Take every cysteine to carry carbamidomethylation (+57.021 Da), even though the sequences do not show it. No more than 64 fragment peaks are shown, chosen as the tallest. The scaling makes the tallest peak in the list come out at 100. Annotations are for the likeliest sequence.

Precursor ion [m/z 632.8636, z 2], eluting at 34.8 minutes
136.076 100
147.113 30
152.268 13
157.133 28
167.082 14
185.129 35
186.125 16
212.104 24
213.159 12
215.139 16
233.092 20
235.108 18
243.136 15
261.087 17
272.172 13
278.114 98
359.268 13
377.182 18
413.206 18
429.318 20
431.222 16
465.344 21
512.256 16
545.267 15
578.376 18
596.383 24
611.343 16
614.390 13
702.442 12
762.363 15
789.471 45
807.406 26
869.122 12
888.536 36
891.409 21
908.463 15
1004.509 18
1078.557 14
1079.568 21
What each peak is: [(136.076, "Y immonium"), (147.113, "y1+"), (213.159, "internal-VL"), (215.139, "internal-IE-CO"), (243.136, "internal-IE"), (261.087, "b2-NH3+"), (278.114, "b2+"), (359.268, "y3+"), (377.182, "b3+"), (545.267, "b5-H2O+"), (702.442, "y6+"), (789.471, "y7+"), (888.536, "y8+")]
Peptide: YNVVSIETVLK
Est. probability: 99%
Runners-up: n/a
Modified residues: none; Molecular formula: C58H97N13O18; Share of listed intensity explained: 47%; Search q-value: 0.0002

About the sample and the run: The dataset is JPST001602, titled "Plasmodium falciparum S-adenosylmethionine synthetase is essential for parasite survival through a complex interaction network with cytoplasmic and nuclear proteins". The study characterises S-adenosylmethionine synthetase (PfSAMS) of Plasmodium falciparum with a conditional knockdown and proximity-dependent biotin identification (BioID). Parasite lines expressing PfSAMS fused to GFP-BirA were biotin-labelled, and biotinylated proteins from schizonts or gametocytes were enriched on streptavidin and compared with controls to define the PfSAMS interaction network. The sample: organism: Plasmodium falciparum; strain: NF54; extract: streptavidin pull-down of biotinylated proteins; method: nanoLC-MS/MS Orbitrap Exploris 480 DDA positive mode. Proteins were proteolysed with trypsin. Peptide fragmentation: HCD.